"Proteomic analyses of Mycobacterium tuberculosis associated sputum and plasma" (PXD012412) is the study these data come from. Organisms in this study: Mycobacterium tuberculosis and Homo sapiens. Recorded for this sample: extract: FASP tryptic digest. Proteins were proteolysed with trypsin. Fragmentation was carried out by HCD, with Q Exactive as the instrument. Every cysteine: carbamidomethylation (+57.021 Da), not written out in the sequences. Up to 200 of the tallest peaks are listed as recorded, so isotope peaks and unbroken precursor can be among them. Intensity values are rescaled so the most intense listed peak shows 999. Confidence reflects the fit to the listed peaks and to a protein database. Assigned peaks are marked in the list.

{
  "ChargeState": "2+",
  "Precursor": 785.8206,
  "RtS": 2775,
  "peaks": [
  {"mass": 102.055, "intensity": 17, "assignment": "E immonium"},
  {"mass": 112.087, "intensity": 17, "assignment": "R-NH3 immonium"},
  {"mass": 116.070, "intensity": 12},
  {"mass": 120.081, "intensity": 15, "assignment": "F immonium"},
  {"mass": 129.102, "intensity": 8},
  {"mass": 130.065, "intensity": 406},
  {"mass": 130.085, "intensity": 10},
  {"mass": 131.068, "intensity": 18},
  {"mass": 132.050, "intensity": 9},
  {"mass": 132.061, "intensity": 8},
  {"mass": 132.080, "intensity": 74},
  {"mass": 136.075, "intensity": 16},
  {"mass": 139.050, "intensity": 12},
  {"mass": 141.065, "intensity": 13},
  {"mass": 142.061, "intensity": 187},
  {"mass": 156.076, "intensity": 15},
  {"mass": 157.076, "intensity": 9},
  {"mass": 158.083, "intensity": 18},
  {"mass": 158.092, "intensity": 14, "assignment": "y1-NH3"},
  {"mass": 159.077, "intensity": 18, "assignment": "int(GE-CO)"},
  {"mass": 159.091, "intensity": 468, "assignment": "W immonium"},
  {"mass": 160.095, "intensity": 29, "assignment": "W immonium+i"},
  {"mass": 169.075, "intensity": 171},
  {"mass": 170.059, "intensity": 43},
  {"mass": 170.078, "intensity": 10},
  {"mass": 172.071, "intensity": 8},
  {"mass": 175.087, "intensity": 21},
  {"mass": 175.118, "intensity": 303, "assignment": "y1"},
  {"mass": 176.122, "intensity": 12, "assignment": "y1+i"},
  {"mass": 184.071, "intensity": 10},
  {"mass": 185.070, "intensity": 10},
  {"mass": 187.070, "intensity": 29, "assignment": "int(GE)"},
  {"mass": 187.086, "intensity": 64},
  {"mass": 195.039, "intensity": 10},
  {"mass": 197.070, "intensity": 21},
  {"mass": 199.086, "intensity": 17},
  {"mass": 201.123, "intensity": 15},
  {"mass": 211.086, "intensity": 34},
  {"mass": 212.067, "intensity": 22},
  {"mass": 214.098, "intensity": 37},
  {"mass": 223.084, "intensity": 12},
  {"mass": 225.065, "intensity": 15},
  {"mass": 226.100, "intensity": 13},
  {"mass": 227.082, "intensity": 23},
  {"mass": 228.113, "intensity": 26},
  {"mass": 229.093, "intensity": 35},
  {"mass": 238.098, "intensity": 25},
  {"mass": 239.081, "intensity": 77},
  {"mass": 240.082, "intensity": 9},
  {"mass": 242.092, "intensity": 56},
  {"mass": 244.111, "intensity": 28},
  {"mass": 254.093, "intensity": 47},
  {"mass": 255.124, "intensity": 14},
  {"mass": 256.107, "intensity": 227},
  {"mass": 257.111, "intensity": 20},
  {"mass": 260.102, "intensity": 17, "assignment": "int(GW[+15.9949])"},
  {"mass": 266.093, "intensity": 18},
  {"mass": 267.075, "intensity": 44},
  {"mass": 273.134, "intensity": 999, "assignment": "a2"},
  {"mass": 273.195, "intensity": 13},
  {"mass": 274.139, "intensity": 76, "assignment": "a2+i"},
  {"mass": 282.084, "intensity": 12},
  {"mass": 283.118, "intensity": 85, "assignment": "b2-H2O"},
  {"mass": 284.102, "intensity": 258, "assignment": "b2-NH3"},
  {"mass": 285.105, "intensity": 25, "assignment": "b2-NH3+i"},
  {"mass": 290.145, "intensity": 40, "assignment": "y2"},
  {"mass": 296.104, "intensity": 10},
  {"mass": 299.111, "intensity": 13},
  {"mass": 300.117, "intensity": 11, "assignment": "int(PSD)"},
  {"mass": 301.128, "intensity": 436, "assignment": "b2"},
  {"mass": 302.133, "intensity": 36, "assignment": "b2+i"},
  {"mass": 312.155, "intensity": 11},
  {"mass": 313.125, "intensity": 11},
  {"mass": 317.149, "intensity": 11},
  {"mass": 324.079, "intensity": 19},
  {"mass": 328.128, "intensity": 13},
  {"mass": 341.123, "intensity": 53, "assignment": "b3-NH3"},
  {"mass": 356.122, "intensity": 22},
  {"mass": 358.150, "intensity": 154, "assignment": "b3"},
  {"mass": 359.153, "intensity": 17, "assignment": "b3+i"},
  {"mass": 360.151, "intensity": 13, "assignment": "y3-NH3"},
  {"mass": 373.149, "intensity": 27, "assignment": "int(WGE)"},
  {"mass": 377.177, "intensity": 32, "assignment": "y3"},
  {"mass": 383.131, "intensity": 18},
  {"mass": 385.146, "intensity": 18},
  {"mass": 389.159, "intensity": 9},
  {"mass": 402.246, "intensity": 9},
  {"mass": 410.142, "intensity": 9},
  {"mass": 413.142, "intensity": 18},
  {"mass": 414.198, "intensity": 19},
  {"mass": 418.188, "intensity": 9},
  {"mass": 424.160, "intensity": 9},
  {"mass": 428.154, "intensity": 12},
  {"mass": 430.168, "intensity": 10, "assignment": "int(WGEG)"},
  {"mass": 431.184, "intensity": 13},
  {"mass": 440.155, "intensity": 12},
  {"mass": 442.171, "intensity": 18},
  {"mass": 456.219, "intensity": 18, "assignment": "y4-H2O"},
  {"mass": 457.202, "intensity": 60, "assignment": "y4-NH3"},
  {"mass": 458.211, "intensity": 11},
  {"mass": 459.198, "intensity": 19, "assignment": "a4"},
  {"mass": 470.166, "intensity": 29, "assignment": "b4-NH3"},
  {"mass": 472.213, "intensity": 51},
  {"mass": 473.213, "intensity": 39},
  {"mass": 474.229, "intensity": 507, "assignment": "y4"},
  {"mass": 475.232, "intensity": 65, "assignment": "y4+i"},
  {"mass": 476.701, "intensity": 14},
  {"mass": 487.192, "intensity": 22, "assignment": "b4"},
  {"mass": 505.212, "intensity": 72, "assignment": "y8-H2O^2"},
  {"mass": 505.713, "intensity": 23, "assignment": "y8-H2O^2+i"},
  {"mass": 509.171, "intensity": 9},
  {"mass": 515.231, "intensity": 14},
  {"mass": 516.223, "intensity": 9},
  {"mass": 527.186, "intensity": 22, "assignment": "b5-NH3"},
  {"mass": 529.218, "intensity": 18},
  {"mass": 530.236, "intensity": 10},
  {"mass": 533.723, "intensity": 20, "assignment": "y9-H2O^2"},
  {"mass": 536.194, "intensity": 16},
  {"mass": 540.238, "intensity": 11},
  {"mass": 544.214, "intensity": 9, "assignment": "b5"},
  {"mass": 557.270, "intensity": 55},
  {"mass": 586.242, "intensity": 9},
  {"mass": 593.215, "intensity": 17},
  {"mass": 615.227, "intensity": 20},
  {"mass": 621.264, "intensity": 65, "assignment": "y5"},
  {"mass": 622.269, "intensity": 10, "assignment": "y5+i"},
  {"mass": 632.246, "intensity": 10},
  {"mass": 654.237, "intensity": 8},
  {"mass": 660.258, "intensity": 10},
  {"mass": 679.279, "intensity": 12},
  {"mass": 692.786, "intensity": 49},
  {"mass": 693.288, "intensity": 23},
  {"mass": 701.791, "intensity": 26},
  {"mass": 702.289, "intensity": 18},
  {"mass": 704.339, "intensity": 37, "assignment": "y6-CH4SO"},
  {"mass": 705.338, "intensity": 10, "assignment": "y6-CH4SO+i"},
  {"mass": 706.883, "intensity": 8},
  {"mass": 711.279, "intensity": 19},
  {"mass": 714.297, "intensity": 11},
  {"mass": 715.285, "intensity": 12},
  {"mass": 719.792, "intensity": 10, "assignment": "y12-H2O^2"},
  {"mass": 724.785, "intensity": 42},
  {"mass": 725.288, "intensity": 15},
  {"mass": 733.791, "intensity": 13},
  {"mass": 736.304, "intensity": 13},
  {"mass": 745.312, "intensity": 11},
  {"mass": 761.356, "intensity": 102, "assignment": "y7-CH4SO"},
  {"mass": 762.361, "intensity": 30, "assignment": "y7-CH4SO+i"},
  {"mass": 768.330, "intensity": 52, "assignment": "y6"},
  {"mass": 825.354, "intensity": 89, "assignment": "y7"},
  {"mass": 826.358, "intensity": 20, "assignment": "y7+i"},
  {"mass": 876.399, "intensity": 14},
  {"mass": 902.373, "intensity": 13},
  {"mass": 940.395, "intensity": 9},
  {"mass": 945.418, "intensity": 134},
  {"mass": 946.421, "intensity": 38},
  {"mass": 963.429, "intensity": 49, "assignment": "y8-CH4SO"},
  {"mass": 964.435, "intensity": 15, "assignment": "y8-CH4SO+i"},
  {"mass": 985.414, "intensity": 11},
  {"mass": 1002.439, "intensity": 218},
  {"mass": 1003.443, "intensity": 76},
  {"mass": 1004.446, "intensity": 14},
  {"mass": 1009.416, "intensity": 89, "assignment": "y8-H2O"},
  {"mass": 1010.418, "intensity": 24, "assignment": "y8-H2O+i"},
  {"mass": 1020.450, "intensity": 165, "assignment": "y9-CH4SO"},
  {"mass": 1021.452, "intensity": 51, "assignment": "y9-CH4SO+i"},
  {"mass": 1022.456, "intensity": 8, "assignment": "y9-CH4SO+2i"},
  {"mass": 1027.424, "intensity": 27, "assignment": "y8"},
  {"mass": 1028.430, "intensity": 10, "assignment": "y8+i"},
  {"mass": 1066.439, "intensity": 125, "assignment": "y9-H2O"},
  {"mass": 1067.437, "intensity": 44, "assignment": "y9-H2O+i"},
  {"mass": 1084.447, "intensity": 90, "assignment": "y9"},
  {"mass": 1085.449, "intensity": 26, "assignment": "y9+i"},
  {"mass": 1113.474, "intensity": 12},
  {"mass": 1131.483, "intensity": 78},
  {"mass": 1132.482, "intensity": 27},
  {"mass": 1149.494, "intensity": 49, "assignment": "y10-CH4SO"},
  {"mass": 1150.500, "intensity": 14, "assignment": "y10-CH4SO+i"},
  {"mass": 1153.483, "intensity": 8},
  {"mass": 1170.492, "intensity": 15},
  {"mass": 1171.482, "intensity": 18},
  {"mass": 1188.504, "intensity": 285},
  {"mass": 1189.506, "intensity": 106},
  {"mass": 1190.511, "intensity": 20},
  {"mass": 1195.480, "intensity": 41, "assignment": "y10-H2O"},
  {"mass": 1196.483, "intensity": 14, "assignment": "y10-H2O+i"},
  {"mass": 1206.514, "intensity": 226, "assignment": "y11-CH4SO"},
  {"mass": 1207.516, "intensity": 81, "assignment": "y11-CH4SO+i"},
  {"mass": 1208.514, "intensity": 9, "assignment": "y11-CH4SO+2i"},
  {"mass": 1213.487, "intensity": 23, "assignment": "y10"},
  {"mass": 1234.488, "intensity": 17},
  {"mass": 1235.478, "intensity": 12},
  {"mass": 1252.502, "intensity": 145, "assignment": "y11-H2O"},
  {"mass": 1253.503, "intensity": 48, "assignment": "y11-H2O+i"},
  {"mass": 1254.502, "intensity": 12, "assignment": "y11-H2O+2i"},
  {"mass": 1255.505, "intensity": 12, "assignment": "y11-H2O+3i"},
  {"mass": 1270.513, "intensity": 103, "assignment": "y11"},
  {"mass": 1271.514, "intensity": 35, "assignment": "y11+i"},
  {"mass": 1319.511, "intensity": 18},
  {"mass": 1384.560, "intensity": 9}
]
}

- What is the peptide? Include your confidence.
  NWGEGW[+15.9949]GFM[+15.9949]PSDR [90%]